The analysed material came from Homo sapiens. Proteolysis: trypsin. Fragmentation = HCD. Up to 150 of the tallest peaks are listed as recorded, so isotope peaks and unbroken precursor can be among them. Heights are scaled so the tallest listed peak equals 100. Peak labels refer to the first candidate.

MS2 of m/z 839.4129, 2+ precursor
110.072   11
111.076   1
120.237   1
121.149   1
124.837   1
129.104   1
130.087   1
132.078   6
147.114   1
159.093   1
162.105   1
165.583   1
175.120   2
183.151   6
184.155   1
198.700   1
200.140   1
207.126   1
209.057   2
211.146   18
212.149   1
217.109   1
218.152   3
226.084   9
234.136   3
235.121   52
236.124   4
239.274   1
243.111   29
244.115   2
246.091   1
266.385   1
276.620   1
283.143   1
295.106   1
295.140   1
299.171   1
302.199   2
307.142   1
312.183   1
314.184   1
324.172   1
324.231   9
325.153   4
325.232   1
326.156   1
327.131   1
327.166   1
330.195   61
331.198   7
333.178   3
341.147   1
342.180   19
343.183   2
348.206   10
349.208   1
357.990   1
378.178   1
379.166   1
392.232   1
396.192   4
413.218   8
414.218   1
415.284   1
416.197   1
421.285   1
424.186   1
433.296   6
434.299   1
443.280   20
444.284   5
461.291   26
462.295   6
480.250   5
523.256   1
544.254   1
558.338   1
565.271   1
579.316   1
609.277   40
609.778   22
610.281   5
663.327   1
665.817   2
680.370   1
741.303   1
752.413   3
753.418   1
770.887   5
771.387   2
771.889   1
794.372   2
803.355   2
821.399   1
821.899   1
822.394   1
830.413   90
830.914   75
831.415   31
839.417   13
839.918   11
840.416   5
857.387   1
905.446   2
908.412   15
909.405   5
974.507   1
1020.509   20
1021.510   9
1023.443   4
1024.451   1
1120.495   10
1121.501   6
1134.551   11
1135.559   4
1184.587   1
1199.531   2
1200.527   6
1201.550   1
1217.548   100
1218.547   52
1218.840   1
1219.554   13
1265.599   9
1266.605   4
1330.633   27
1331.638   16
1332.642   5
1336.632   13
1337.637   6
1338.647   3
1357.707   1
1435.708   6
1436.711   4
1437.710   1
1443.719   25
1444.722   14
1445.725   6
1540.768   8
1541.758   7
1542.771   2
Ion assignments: 175.120 is y_1 | 663.327 is y_5 | 794.372 is y_6 | 908.412 is y_7 | 1023.443 is y_8 | 1120.495 is y_9 | 1217.548 is y_10 | 609.277 is y_10++ | 1330.633 is y_11 | 665.817 is y_11++ | 1443.719 is y_12 | 1540.768 is y_13 | 770.887 is y_13++ | 235.121 is b_2 | 348.206 is b_3 | 461.291 is b_4 | 1199.531 is y_10-H2O | 1200.527 is y_10-NH3 | 217.109 is b_2-H2O | 330.195 is b_3-H2O | 443.280 is b_4-H2O | 752.413 is b_7-H2O | 207.126 is a_2 | 433.296 is a_4 | 830.413 is precursor-H2O++ | 839.417 is precursor++ | 183.151 is int(PL-CO) | 211.146 is int(PL) | 246.091 is int(NM) | 324.231 is int(PLL) | 327.131 is int(PDN) | 421.285 is int(PLLP) | 424.186 is int(PPDN) | 110.072 is imm. H | 159.093 is imm. W | 111.076 is imm. H isotope | 184.155 is int(PL-CO) isotope | 212.149 is int(PL) isotope | 236.124 is b_2 isotope | 325.232 is int(PLL) isotope | 331.198 is b_3-H2O isotope | 349.208 is b_3 isotope | 434.299 is a_4 isotope | 444.284 is b_4-H2O isotope | 462.295 is b_4 isotope | 609.778 is y_10++ isotope | 610.281 is y_10++ 2nd isotope | 753.418 is b_7-H2O isotope | 771.387 is y_13++ isotope | 771.889 is y_13++ 2nd isotope | 830.914 is precursor-H2O++ isotope | 831.415 is precursor-H2O++ 2nd isotope | 839.918 is precursor++ isotope | 840.416 is precursor++ 2nd isotope | 1024.451 is y_8 isotope | 1121.501 is y_9 isotope | 1218.547 is y_10 isotope | 1219.554 is y_10 2nd isotope | 1331.638 is y_11 isotope | 1332.642 is y_11 2nd isotope | 1444.722 is y_12 isotope | 1445.725 is y_12 2nd isotope
Peptide: HPLLPPDNMWSSQR
ID confidence: very high
Other candidates: nothing close
Calculated monoisotopic mass: 1676.8093 Da
From protein: Tubulin monoglycylase TTLL3 (TTLL3, Q9Y4R7)